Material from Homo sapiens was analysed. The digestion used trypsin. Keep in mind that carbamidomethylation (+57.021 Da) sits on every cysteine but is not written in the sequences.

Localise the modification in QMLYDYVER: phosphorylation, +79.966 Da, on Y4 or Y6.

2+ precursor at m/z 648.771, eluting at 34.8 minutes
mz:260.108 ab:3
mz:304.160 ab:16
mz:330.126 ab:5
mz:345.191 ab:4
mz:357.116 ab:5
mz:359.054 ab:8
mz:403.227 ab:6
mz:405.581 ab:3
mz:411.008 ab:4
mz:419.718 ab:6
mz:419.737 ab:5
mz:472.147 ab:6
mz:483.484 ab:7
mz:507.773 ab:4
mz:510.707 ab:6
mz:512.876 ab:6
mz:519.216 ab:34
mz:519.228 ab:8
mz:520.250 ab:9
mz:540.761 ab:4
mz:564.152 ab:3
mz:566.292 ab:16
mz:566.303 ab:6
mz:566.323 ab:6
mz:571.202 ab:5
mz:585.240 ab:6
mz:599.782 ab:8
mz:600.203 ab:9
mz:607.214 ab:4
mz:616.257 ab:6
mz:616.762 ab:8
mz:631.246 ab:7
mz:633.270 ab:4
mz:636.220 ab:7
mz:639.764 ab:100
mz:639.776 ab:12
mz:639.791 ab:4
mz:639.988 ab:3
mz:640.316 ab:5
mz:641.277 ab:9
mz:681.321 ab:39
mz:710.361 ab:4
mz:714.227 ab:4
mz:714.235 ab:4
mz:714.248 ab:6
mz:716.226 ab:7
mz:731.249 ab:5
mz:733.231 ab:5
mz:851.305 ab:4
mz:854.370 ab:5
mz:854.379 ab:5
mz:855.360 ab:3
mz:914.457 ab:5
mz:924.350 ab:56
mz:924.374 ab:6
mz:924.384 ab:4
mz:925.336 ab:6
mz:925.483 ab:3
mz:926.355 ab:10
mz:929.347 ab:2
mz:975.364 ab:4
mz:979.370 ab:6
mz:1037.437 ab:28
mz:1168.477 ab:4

So it is Y4: QMLY(ph)DYVER. Judged by y4 at 566.292, y5 at 681.321 and b5 at 731.249, the fit is to Y4 and not to Y6.

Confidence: 99%
Fragment matches: y2 304.160 | y3 403.227 | y4 566.292 | y5 681.321 | y6 924.350 | y7 1037.437 | y7 2+ 519.216 | y8 1168.477 | b2 260.108 | b5 731.249 | y7-NH3 2+ 510.707 | b5-NH3 714.227 | b7-H2O 975.364 | a3 345.191 | prec-H3PO4 2+ 599.782 | prec-H2O 2+ 639.764 | int. LY(ph)D 472.147